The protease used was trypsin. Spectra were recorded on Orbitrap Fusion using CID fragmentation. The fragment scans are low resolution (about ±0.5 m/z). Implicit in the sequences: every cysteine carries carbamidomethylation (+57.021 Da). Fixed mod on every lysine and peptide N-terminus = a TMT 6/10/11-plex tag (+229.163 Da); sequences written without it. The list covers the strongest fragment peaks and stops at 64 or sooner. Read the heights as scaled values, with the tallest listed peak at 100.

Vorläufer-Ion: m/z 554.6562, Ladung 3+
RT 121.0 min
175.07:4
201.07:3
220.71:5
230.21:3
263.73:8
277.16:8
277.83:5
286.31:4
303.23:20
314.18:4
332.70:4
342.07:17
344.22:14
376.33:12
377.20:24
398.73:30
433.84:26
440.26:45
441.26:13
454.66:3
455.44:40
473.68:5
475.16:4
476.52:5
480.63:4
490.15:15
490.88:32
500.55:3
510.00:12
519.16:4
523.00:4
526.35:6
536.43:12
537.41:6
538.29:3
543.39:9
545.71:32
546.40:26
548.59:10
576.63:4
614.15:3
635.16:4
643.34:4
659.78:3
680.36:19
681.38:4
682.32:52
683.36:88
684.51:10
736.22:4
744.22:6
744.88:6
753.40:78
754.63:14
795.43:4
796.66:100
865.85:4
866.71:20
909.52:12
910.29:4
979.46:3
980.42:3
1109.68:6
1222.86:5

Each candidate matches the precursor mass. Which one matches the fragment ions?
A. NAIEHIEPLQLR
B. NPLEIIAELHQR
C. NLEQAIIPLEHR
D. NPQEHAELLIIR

B, that is, NPLEIIAELHQR. Ion types: b and y; matched: 7 for A, 23 for B, 8 for C and 7 for D.

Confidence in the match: high
Explained peaks: 175.07 -> y1, 220.71 -> y3++, 277.16 -> y4++, 303.23 -> y2, 344.22 -> b1, 377.20 -> y6++, 398.73 -> b5++, 433.84 -> y7++, 440.26 -> y3, 455.44 -> b6++, 490.15 -> y8++, 526.35 -> a3, 536.43 -> b3-H2O or y4-NH3, 548.59 -> precursor-H2O+++, 680.36 -> b10++, 682.32 -> y5, 683.36 -> b4, 684.51 -> b4 M+1, 753.40 -> y6, 796.66 -> b5, 909.52 -> b6, 979.46 -> y8, 1109.68 -> b8, 1222.86 -> b9